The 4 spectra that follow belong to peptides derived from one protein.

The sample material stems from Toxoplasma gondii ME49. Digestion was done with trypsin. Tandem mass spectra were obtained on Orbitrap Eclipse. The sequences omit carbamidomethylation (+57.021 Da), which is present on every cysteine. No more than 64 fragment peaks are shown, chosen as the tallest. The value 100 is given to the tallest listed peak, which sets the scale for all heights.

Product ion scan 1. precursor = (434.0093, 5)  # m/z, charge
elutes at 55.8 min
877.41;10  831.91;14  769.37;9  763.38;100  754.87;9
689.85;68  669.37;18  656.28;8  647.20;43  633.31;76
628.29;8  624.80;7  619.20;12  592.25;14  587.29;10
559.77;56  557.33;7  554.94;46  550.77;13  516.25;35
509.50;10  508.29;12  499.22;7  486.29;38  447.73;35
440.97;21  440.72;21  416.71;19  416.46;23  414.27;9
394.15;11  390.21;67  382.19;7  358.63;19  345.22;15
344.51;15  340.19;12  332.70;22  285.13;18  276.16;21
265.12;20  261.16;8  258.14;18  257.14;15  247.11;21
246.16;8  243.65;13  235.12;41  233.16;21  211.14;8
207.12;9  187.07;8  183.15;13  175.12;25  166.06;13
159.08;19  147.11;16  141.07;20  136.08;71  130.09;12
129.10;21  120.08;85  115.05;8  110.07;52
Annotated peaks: 175.12 (y1), 246.16 (y2), 345.22 (y3), 508.29 (y4), 332.70 (y5^2), 390.21 (y6^2), 447.73 (y7^2), 516.25 (y8^2), 344.51 (y8^3), 559.77 (y9^2), 633.31 (y10^2), 689.85 (y11^2), 763.38 (y12^2), 831.91 (y13^2), 554.94 (y13^3), 587.29 (y14^3), 115.05 (b2), 877.41 (y7-17), 550.77 (y9-18^2), 754.87 (y12-17^2), 159.08 (internal GE-28), 187.07 (internal GE), 207.12 (internal PH-28), 233.16 (internal FL-28), 235.12 (internal PH), 257.14 (internal HF-28), 261.16 (internal FL), 285.13 (internal HF), 382.19 (internal PHF), 110.07 (imm(H)), 120.08 (imm(F)), 136.08 (imm(Y))
Best match: GGEYPHFLFSHDDRYVAR [firm, 99%]

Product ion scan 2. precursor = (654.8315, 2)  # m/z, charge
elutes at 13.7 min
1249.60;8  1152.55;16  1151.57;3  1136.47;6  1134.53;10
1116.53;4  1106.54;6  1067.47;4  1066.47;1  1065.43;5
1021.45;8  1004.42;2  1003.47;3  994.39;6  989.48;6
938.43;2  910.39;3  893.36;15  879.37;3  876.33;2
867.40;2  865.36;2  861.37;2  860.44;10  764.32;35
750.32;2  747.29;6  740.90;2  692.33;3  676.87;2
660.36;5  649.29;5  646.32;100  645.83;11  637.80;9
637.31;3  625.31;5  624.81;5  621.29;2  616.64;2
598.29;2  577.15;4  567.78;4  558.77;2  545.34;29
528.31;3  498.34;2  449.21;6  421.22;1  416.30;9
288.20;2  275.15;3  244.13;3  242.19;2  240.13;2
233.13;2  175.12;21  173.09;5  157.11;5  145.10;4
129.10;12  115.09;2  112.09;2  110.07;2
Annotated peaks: 175.12 (y1), 288.20 (y2), 416.30 (y3), 545.34 (y4), 660.36 (y5), 860.44 (y7), 989.48 (y8), 1152.55 (y9), 449.21 (b3), 649.29 (b5), 764.32 (b6), 893.36 (b7), 1021.45 (b8), 1134.53 (b9), 567.78 (b9^2), 157.11 (y1-18), 528.31 (y4-17), 747.29 (b6-17), 876.33 (b7-17), 1004.42 (b8-17), 1116.53 (b9-18), 558.77 (b9-18^2), 421.22 (a3), 865.36 (a7), 1106.54 (a9), 645.83 (parent-18^2), 646.32 (parent-17^2), 242.19 (internal KL), 112.09 (imm(R-17))
Best match: RYEAEDEKLR [firm, 99%]

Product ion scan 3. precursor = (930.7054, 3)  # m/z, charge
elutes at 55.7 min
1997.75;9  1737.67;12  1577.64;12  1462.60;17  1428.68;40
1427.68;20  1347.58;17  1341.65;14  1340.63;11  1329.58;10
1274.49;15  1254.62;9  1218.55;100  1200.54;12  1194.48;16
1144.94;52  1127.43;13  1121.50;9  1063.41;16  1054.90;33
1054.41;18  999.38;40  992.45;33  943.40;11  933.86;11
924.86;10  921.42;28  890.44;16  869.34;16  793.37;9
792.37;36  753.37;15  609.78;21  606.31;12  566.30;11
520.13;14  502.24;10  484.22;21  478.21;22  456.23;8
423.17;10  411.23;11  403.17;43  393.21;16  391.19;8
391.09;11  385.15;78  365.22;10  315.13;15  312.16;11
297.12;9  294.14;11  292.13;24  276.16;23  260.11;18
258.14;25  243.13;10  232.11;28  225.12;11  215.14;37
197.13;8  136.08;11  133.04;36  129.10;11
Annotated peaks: 276.16 (y2), 478.21 (y4), 606.31 (y5), 792.37 (y7), 921.42 (y8), 992.45 (y9), 1121.50 (y10), 1218.55 (y11), 609.78 (y11^2), 1347.58 (y12), 1462.60 (y13), 1577.64 (y14), 1737.67 (y15), 869.34 (y15^2), 933.86 (y16^2), 1997.75 (y17), 999.38 (y17^2), 1063.41 (y18^2), 1144.94 (y19^2), 1194.48 (y20^2), 1274.49 (y21^2), 243.13 (b2), 403.17 (b3), 502.24 (b4), 129.10 (y1-18), 258.14 (y2-18), 1200.54 (y11-18), 1329.58 (y12-18), 924.86 (y16-18^2), 1054.41 (y18-18^2), 1054.90 (y18-17^2), 225.12 (b2-18), 385.15 (b3-18), 484.22 (b4-18), 215.14 (a2), 232.11 (internal CV-28), 260.11 (internal CV), 292.13 (internal YQ), 391.09 (internal CDD), 423.17 (internal CVY), 520.13 (internal ECDD), 133.04 (imm(C(cam))), 136.08 (imm(Y))
Best match: ELCVYQMECDDEPEAEGEKSDEK [firm, 99%]

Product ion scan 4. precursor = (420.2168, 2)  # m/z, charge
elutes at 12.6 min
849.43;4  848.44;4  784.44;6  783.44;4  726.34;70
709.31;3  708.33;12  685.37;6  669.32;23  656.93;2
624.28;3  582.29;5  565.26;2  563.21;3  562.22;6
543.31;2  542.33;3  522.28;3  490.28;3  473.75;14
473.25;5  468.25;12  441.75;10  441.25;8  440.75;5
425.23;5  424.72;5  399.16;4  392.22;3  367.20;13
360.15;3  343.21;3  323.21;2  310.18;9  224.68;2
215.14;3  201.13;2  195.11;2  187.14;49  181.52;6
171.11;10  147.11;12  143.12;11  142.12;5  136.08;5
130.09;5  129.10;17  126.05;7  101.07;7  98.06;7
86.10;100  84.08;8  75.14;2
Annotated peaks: 147.11 (y1), 310.18 (y2), 367.20 (y3), 468.25 (y4), 582.29 (y5), 669.32 (y6), 726.34 (y7), 171.11 (b2), 129.10 (y1-18), 130.09 (y1-17), 565.26 (y5-17), 708.33 (y7-18), 709.31 (y7-17), 143.12 (a2), 360.15 (internal GSNT), 84.08 (imm(K-17)), 86.10 (imm(L/I)), 136.08 (imm(Y))
Best match: LGSNTGYK [firm, 99%]

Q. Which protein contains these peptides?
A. Eukaryotic translation initiation factor 3 subunit B (TGME49_222860, A0A125YS99).

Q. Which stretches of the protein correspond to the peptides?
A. GGEYPHFLFSHDDRYVAR (320-337), ELCVYQMECDDEPEAEGEKSDEK (342-364), LGSNTGYK (622-629), RYEAEDEKLR (677-686).

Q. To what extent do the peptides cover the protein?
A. 59 out of 756 residues (8%).